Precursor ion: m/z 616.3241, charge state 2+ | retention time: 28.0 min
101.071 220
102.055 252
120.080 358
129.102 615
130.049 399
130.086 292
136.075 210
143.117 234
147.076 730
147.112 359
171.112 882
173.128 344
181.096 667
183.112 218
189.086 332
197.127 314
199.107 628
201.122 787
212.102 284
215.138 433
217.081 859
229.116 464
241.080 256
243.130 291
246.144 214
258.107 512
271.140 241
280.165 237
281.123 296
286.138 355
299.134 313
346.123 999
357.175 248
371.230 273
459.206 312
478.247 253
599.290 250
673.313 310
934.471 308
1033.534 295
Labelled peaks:
171.11: a2
181.10: b2-H2O
199.11: b2
129.10: y1-H2O
147.11: y1
934.47: y8
1033.53: y9
130.09: y1-NH3
478.25: y4
102.06: Imm-E
280.17: b3-H2O
Rank 1: PTVEVDLTTEK, 90%
PTMs: none
Mass error: -0.6 ppm
Intensity explained: 30%
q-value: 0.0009
Protein: phosphopyruvate hydratase (DASC09_020680, A0AAV5QIS0)
Stretches of unproven order: P1-T2, E4-L7, T8-E10

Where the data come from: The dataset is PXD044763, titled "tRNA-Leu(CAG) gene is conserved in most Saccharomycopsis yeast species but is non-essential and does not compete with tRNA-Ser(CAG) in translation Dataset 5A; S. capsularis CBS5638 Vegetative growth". The sample was obtained from Saccharomycopsis capsularis. For digestion, trypsin was used. Acquisition details: instrument Q Exactive, fragmentation HCD.